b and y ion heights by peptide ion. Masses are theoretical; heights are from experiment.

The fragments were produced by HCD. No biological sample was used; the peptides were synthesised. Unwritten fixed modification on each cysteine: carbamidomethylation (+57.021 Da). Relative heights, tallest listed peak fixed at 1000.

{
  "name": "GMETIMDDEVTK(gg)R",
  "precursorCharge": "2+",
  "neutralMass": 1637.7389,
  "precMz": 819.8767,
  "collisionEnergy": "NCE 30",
  "masses": [175.12,189.07,318.11,417.26,419.16,518.30,532.24,554.26,610.80,617.37,661.32,725.85,746.42,791.37,861.44,976.47,1107.51,1220.59,1321.64,1450.68],
  "heights": [70,140,110,40,180,110,40,40,20,90,10,20,120,10,180,470,1000,230,120,20],
  "ann": ["y1","b2","b3","y2","b4","y3","b5","y8^2","y9^2","y4","y10^2","y11^2","y5","y12^2","y6","y7","y8","y9","y10","y11"]
}

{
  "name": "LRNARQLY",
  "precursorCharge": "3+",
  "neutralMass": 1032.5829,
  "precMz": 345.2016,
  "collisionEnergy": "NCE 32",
  "masses": [182.08,270.19,306.19,370.22,384.24,426.76,455.27,611.37,739.43],
  "heights": [220,50,1000,660,40,50,70,70,30],
  "ann": ["y1","b2","b5^2","b6^2","b3","b7^2","b4","b5","b6"]
}

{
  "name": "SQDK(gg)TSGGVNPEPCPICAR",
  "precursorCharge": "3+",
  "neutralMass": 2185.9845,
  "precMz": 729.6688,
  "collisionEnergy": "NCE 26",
  "masses": [216.10,308.67,331.12,406.19,437.21,487.73,544.75,550.25,573.26,593.28,607.28,616.32,657.80,674.31,761.34,776.35,873.41,875.39,971.43,974.45,986.45,1002.45,1088.50,1099.50,1213.55,1314.59],
  "heights": [40,10,10,20,340,20,50,180,20,50,60,140,70,30,20,40,1000,40,10,130,40,30,230,190,20,70],
  "ann": ["b2","y5^2","b3","y3","y7^2","b9^2","b10^2","y9^2","b4","b11^2","y10^2","y5","b12^2","b5","b6","y6","y7","b8","b17^2","b9","y17^2","y8","b10","y9","y10","b12"]
}

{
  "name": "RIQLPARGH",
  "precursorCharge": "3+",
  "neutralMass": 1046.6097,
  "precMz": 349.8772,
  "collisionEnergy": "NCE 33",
  "masses": [156.08,199.63,213.10,269.15,270.19,369.20,398.25,418.27,440.24,511.34,537.29,650.37],
  "heights": [190,60,100,170,480,40,850,30,280,70,1000,40],
  "ann": ["y1","b3^2","y2","y5^2","b2","y3","b3","b7^2","y4","b4","y5","y6"]
}

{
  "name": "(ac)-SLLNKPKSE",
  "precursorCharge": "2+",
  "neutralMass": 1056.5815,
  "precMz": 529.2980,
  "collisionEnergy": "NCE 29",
  "masses": [148.06,235.09,243.13,351.69,356.22,363.19,408.23,455.77,460.24,464.78,470.26,588.34,695.41,702.38,815.46,823.50,910.54,928.55],
  "heights": [180,350,370,90,360,60,430,170,810,370,50,340,20,1000,510,130,20,40],
  "ann": ["y1","y2","b2","y6^2","b3","y3","y7^2","b8^2","y4","y8^2","b4","y5","b6","y6","y7","b7","b8","y8"]
}

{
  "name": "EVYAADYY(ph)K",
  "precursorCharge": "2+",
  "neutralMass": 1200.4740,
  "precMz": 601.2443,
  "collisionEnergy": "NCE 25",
  "masses": [147.11,229.12,370.14,390.14,392.18,463.22,487.19,536.72,553.21,668.23,739.27,810.31,973.37],
  "heights": [50,330,10,120,80,60,320,20,220,480,1000,760,900],
  "ann": ["y1","b2","y5^2","y2","b3","b4","y7^2","y8^2","y3","y4","y5","y6","y7"]
}

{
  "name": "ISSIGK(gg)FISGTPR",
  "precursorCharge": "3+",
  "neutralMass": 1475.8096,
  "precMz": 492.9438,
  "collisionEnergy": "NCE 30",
  "masses": [175.12,201.12,272.17,288.16,373.22,401.24,430.24,510.29,517.27,538.80,595.34,630.36,638.85,682.37,700.40,777.43,847.47,1019.56,1076.58],
  "heights": [30,170,100,30,30,20,220,60,1000,120,70,310,60,100,30,350,100,30,110],
  "ann": ["y1","b2","y2","b3","y3","b4","y4","y8^2","y5","y9^2","y10^2","y6","y11^2","y12^2","b6","y7","b7","y8","y9"]
}

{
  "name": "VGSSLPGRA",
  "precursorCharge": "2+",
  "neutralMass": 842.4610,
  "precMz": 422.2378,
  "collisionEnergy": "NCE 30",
  "masses": [157.10,200.62,244.13,257.16,303.18,331.16,344.19,400.23,444.25,513.31,600.35,687.38,744.40],
  "heights": [180,40,70,30,30,20,20,1000,30,170,190,270,510],
  "ann": ["b2","y4^2","b3","y5^2","y3","b4","y7^2","y4","b5","y5","y6","y7","y8"]
}

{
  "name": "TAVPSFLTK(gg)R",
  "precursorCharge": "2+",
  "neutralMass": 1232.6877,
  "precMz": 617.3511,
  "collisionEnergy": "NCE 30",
  "masses": [173.09,175.12,272.16,417.26,433.25,481.77,518.30,531.31,631.39,778.46,865.49,962.54,1061.61],
  "heights": [410,20,110,30,10,940,80,100,110,130,190,1000,30],
  "ann": ["b2","y1","b3","y2","y6^2","y7^2","y3","y8^2","y4","y5","y6","y7","y8"]
}

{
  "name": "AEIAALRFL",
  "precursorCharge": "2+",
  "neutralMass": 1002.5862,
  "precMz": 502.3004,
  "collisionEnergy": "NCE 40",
  "masses": [201.09,279.17,314.17,385.21,435.27,548.36,619.39,690.43,725.43,803.51,932.56],
  "heights": [720,70,110,30,140,210,520,1000,20,340,10],
  "ann": ["b2","y2","b3","b4","y3","y4","y5","y6","b7","y7","y8"]
}

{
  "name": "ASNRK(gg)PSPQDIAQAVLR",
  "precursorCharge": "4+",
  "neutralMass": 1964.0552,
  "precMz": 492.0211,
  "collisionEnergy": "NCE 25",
  "masses": [159.08,175.12,194.14,229.66,288.20,293.69,329.21,336.18,360.86,387.27,399.20,428.23,429.22,436.89,458.31,460.57,476.75,526.94,540.78,555.82,586.37,598.29,647.86,654.84,657.40,671.36,690.35,754.38,789.90,855.44,885.52],
  "heights": [10,80,20,20,200,40,20,30,10,300,90,70,20,10,700,50,20,10,80,30,510,1000,30,620,190,40,500,150,70,40,20],
  "ann": ["b2","y1","y3^2","y4^2","y2","y5^2","y6^2","b5^2","b9^3","y3","b10^3","b7^2","b4","b11^3","y4","b12^3","b8^2","b14^3","b9^2","y10^2","y5","b10^2","y12^2","b11^2","y6","b5","b12^2","b13^2","b14^2","b7","y8"]
}

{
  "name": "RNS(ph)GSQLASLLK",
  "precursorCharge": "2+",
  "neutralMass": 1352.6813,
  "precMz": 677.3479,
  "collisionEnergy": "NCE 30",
  "masses": [147.11,260.20,271.15,373.28,412.18,438.15,447.70,460.31,491.21,531.35,710.26,894.38,916.55,981.41,1094.50,1207.58],
  "heights": [1000,650,280,210,270,200,260,350,250,190,180,510,630,220,520,530],
  "ann": ["y1","y2","b2","y3","b7^2","b3","b8^2","y4","b9^2","y5","b6","b8","y9","b9","b10","b11"]
}

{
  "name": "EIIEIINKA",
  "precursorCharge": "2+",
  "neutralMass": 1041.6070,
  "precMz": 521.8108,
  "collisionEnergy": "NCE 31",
  "masses": [218.15,243.13,332.19,356.22,445.28,558.36,687.40,800.49],
  "heights": [500,1000,540,290,550,730,800,570],
  "ann": ["y2","b2","y3","b3","y4","y5","y6","y7"]
}

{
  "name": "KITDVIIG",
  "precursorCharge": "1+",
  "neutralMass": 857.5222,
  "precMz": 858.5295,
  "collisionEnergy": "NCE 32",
  "masses": [242.19,343.23,458.26,557.33,670.41,783.50],
  "heights": [130,160,420,790,1000,480],
  "ann": ["b2","b3","b4","b5","b6","b7"]
}